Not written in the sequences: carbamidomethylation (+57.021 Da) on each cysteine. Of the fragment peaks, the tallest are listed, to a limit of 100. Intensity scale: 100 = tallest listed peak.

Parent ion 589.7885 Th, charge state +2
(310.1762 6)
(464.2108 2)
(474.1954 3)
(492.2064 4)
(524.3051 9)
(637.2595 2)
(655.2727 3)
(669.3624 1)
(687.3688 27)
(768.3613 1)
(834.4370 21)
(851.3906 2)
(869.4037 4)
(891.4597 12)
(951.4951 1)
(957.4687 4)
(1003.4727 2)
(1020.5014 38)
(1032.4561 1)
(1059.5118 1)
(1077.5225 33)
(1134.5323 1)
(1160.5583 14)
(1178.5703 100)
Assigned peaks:
310.18,y2
464.21,a5
474.20,b5-H2O
492.21,b5
524.31,y3
637.26,b6-H2O
655.27,b6
669.36,y4-H2O
687.37,y4
834.44,y5
851.39,b7-H2O
869.40,b7
891.46,y6
1003.47,y7-NH3
1020.50,y7
1032.46,b8
1059.51,y8-H2O
1077.52,y8
1178.57,precursor
Likeliest peptide: TGEGFYK(hib)YK
Probability: 90%
Elemental formula: C56H79N11O17; Backbone bonds with an ion: 8 of 8; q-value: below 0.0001; Neutral mass: 1177.562 Da; Stretches of unproven order: none

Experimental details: The origin of the sample is Mus musculus. The peptides result from digestion with trypsin. Mass spectrometer used: timsTOF Pro. Fragment peaks have been charge-reduced to 1+ wherever their charge could be determined.